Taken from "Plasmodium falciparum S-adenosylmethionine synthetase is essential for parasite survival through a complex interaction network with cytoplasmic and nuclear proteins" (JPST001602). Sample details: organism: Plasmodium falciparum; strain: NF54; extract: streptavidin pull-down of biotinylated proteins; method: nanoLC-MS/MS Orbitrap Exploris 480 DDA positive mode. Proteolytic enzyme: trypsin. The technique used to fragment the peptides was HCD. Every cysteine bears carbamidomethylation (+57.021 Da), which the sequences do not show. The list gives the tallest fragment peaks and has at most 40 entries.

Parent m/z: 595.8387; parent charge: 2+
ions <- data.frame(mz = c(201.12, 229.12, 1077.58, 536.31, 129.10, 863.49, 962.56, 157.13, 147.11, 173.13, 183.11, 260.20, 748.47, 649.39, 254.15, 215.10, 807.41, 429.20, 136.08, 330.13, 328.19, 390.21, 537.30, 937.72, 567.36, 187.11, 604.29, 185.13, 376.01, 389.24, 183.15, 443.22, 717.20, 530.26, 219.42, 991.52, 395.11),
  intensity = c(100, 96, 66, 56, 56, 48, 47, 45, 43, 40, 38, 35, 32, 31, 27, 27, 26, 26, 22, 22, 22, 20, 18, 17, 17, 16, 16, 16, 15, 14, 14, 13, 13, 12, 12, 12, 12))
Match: IDVDVIFEIK
Probability: 99%
Modifications: none; Chemical formula: C56H91N11O17; Monoisotopic mass: 1189.6594 Da; Bonds covered: 9 of 9; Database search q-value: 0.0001; Residues whose order the peaks leave open: none
Ions assigned:
y1-H2O: 129.10
y1: 147.11
internal DV-CO: 187.11
a2: 201.12
internal DV: 215.10
b2: 229.12
y2: 260.20
b3: 328.19
internal DVD: 330.13
y3: 389.24
internal DVDV: 429.20
b4: 443.22
y4: 536.31
y5: 649.39
y6: 748.47
y7: 863.49
y8: 962.56
y9: 1077.58